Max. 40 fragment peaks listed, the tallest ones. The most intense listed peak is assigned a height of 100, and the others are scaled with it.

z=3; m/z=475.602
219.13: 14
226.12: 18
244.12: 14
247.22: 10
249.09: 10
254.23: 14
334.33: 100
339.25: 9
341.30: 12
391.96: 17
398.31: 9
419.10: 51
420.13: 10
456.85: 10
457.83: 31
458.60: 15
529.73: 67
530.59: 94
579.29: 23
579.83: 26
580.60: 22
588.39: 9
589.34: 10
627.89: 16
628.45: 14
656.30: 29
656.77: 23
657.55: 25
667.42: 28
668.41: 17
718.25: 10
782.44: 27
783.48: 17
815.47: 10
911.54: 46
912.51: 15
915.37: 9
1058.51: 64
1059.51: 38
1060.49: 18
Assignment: LGPVFEDLRGPPK, 0.99
Modified residues: none
Molecular formula: C66H105N17O18
Bond coverage: 10 of 12
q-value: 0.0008
Order not shown by the fragments: L8-R9, P12-K13
Interpreted peaks:
219.13: 14 "?"
226.12: 18 "y2-H2O+"
244.12: 14 "y2+"
247.22: 10 "?"
249.09: 10 "?"
254.23: 14 "?"
334.33: 100 "y6++"
339.25: 9 "a4+"
341.30: 12 "y3+"
391.96: 17 "y7++"
398.31: 9 "y4+"
419.10: 51 "y11+++"
420.13: 10 "?"
456.85: 10 "?"
457.83: 31 "?"
458.60: 15 "?"
529.73: 67 "y9++"
530.59: 94 "?"
579.29: 23 "y10++"
579.83: 26 "?"
580.60: 22 "?"
588.39: 9 "?"
589.34: 10 "?"
627.89: 16 "y11++"
628.45: 14 "?"
656.30: 29 "y12++"
656.77: 23 "?"
657.55: 25 "?"
667.42: 28 "y6+"
668.41: 17 "?"
718.25: 10 "?"
782.44: 27 "y7+"
783.48: 17 "y7+ iso1"
815.47: 10 "?"
911.54: 46 "y8+"
912.51: 15 "y8+ iso1"
915.37: 9 "?"
1058.51: 64 "y9+"
1059.51: 38 "y9+ iso1"
1060.49: 18 "?"

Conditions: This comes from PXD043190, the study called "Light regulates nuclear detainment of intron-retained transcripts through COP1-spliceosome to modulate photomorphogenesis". The sample was prepared from Arabidopsis thaliana. Recorded for this sample: genotype: DCS6 overexpression (YFP tag); treatment: immunoprecipitation bait DCS6 (YFP tag). The digest was prepared with trypsin. Tandem mass spectra were obtained on Orbitrap Fusion by means of HCD fragmentation. Low-resolution MS/MS; allow 0.5 m/z on fragment masses.